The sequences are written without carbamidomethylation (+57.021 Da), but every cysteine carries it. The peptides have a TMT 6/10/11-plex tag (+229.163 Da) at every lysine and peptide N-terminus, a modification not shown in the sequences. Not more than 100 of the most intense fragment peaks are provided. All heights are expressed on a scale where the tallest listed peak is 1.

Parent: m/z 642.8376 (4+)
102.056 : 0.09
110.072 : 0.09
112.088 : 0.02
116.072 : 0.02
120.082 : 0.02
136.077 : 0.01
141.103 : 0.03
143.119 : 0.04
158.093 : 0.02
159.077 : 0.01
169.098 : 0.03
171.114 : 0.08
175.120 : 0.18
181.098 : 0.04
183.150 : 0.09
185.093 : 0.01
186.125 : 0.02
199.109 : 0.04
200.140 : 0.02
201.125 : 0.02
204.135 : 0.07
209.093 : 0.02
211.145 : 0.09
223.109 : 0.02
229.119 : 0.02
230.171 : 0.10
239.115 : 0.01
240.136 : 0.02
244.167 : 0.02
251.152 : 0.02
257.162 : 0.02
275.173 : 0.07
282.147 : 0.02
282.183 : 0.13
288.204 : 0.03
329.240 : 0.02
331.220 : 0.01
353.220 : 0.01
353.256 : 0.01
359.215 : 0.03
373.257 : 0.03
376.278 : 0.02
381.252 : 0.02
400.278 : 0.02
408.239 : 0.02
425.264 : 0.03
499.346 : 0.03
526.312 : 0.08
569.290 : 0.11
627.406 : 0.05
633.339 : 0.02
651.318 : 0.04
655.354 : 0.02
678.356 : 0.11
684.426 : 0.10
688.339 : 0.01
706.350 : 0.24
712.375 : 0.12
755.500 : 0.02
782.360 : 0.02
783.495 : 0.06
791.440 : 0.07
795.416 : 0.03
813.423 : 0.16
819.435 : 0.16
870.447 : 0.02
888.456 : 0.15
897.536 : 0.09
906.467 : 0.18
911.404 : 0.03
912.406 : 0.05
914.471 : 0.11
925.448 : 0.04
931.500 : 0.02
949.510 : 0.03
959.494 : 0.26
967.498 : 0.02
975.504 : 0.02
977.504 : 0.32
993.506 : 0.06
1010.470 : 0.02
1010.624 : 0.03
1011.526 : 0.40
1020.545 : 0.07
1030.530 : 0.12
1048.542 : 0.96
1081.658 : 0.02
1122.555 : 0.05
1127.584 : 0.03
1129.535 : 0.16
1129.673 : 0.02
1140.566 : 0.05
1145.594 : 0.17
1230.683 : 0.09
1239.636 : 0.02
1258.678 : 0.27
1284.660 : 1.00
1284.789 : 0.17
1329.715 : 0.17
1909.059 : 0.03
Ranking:
  SHDHLSAAPLAVEPTTGETHLR, very strong, 99%
Theoretical neutral mass: 2567.3295 Da; Precursor mass error: -3.2 ppm; Matched intensity: 70%; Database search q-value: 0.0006; Source protein: Large ribosomal subunit protein bL32 (rpmF, Q0K8L7); Protein positions: 18-39
Peak labels: 175.120: y1 | 288.204: y2 | 425.264: y3 | 526.312: y4 | 655.354: y5 | 712.375: y6 | 813.423: y7 | 914.471: y8 | 1011.526: y9 | 1140.566: y10 | 1239.636: y11 | 569.290: b3 | 706.350: b4 | 819.435: b5 | 906.467: b6 | 977.504: b7 | 1048.542: b8 | 1145.594: b9 | 1258.678: b10 | 1329.715: b11 | 158.093: y1-NH3 | 408.239: y3-NH3 | 795.416: y7-H2O | 993.506: y9-H2O | 1122.555: y10-H2O | 688.339: b4-H2O | 888.456: b6-H2O | 959.494: b7-H2O | 1030.530: b8-H2O | 1127.584: b9-H2O | 678.356: a4 | 791.440: a5 | 949.510: a7 | 1020.545: a8 | 1230.683: a10 | 141.103: int. AP-CO | 143.119: int. AV-CO | 159.077: int. SA | 169.098: int. AP | 171.114: int. AV | 181.098: int. PT-H2O | 183.150: int. PL-CO | 199.109: int. PT | 201.125: int. LS | 211.145: int. PL | 229.119: int. VE | 239.115: int. TH | 240.136: int. AAP | 251.152: int. HL | 282.183: int. APL | 353.220: int. AAPL | 381.252: int. PLAV | 102.056: imm E | 110.072: imm H | 112.088: imm R-NH3 | 230.171: cleaved tag

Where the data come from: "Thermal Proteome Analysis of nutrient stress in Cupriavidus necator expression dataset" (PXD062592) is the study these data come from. Biological source: Cupriavidus necator H16. Sample conditions: strain: H16; material: cells. The proteins underwent trypsin digestion. Acquired on Q Exactive. Fragment peaks have been charge-reduced to 1+ wherever their charge could be determined.